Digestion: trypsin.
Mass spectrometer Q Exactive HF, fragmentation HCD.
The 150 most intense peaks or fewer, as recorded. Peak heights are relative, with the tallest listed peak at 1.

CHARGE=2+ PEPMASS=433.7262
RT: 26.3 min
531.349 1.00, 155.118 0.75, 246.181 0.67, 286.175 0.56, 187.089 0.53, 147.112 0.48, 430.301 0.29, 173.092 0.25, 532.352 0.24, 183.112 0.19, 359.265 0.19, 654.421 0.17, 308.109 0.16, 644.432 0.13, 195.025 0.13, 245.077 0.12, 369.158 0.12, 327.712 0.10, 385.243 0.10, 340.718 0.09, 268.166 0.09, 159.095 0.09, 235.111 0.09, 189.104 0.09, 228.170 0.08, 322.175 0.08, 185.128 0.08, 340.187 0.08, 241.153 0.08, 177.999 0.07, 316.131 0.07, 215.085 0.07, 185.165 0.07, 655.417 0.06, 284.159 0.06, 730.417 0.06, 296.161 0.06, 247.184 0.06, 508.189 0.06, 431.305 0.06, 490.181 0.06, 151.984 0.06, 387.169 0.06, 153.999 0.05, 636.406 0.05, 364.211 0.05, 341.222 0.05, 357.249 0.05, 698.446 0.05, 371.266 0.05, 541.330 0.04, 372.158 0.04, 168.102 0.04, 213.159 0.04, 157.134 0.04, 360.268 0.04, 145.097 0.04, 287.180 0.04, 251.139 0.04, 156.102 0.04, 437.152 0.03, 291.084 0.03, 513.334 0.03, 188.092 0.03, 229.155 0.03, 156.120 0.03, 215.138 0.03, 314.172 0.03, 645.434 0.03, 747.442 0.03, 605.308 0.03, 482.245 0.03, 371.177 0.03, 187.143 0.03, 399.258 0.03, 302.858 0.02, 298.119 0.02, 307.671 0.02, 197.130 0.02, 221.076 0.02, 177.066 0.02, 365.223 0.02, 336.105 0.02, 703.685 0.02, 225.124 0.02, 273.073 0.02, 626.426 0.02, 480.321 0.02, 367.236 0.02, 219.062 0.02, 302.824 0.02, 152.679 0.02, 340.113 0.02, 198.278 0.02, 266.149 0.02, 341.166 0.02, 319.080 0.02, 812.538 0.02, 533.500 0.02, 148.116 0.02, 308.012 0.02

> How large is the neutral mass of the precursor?
With 1.00728 as the proton mass, (m/z − 1.00728) × 2 = 865.438 Da.

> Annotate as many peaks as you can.
y1 = 147.112; y1 iso1 = 148.116; a1 = 195.025; y2-H2O = 228.170; y2-NH3 = 229.155; y2 = 246.181; y2 iso1 = 247.184; internal LTA-H2O = 268.166; internal LTA = 286.175; internal LTA iso1 = 287.180; a2 = 308.109; b2 = 336.105; y3 = 359.265; y3 iso1 = 360.268; internal TAIV = 385.243; internal LTAI = 399.258; y4 = 430.301; y4 iso1 = 431.305; b3 = 437.152; b4-H2O = 490.181; b4 = 508.189; y5-H2O = 513.334; y5 = 531.349; y5 iso1 = 532.352; y6-H2O = 626.426; y6 = 644.432; y6 iso1 = 645.434

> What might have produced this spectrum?
C[Cysteinyl]LTAIVK
Reliability: 90%
Competing matches: none close

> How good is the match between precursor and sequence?
The theoretical value, m/z 433.7273, yields a relative error of -2.6 ppm.